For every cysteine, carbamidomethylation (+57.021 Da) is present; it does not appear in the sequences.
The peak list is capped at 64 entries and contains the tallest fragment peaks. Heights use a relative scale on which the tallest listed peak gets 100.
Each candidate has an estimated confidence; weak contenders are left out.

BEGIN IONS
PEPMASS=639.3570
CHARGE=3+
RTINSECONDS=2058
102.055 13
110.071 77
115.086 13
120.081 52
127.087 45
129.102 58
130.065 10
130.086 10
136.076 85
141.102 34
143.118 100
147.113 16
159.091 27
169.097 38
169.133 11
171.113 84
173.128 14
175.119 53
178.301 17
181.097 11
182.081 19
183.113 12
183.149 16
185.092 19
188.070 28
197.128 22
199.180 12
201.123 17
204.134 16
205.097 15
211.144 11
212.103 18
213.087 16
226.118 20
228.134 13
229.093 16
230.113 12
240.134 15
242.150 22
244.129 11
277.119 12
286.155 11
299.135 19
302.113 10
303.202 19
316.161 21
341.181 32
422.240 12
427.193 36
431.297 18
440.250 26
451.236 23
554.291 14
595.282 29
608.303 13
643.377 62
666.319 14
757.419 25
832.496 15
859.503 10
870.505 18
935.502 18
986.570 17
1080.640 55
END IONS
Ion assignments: y1-H2O = 129.102, y1-NH3 = 130.086, a2 = 143.118, y1 = 147.113, b2 = 171.113, y2 = 204.134, int(APA) = 240.134, b3 = 242.150, int(PSN) = 299.135, y3 = 303.202, int(PDK) = 341.181, int(PSNQ) = 427.193, y4 = 431.297, int(PDKV) = 440.250, int(PAPSNQ) = 595.282, y6 = 643.377, y7 = 757.419, y8 = 870.505, y10 = 1080.640
Leading candidate: GLAPAPSNQPLLNPDKVGK
Match confidence: 0.99
Not ruled out: none
Modified residues: none
Molecular formula: C85H142N24O26
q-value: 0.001
Protein's organism: Scylla paramamosain
Measured neutral mass: 1915.049 Da
Order not shown by the fragments: G1-L2, P4-Q9, P10-L11, P14-D15

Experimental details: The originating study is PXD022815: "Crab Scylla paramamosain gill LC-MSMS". Sample from Scylla paramamosain. For digestion, trypsin was used. The spectra come from Orbitrap Fusion Lumos, and fragmentation was by HCD.